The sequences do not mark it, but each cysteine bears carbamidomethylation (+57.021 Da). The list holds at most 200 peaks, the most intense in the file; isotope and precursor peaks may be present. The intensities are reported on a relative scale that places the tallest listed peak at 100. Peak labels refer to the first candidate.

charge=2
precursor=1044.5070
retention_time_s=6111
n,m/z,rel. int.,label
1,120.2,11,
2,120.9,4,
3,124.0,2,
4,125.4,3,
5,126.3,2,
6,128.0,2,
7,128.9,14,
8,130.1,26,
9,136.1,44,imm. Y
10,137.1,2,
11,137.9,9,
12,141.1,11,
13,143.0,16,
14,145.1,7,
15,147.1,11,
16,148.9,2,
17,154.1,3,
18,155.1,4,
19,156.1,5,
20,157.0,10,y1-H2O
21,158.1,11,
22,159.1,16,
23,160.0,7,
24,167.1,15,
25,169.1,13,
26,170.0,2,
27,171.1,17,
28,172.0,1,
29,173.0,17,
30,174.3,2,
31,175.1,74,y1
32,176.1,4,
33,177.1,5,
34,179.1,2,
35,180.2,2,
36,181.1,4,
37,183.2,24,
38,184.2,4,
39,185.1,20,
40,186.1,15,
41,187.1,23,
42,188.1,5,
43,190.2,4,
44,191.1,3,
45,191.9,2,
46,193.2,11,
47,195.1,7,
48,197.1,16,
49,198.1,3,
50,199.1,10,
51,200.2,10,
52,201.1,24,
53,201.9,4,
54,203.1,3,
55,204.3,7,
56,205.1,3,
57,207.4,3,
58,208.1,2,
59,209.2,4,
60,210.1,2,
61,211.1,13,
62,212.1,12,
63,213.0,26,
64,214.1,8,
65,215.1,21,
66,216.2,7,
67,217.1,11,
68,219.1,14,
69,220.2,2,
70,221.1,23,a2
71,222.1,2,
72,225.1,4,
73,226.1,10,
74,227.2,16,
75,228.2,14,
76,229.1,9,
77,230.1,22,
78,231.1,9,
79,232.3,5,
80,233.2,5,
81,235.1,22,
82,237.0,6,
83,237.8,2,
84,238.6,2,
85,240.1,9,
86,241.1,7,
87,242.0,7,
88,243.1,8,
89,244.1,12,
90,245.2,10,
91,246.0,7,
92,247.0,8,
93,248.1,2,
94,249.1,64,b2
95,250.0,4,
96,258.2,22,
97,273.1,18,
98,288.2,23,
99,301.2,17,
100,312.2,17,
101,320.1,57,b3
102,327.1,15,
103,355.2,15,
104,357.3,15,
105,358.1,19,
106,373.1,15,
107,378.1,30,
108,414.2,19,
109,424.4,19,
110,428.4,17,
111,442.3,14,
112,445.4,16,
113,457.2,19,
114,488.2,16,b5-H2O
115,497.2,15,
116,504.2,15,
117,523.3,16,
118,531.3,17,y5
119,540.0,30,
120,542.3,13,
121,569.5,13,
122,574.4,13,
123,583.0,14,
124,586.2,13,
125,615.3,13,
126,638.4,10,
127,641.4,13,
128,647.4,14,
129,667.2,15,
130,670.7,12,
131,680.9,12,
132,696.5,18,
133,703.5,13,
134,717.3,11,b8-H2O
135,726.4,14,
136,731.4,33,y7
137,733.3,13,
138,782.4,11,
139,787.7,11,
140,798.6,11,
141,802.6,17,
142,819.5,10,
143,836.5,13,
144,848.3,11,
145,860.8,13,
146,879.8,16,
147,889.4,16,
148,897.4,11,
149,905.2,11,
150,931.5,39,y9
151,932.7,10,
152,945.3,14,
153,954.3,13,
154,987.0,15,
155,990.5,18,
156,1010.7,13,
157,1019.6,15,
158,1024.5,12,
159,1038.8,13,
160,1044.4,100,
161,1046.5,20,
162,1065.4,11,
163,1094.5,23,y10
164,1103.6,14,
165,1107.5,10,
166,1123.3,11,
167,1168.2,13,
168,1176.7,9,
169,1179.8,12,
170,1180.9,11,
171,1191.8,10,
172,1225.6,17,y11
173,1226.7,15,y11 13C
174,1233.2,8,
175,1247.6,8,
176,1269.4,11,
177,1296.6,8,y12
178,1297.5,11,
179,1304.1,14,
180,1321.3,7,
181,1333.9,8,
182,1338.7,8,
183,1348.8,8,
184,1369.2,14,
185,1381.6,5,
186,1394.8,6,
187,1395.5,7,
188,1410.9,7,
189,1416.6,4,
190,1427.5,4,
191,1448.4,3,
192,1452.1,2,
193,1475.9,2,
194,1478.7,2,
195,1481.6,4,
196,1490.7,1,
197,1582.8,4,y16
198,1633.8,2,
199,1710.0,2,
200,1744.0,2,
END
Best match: TFAVSGDGGAMYSIAELATAR
Probability: 0.90
Other candidates: nothing close
Modifications: none
Molecular formula: C90H142N24O31S
Explained intensity: 18%
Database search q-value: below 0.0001
Observed mass: 2086.999 Da

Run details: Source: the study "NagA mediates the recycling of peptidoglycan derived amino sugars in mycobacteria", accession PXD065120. Sample from Mycolicibacterium smegmatis. Sample conditions: material: whole cells; medium: Middlebrook 7H9; time: mid-exponential phase (OD600 0.8); genotype: nagA deletion mutant. Proteolysis was carried out with trypsin. Data acquired on Orbitrap Fusion. Fragment m/z values are accurate only to about 0.5.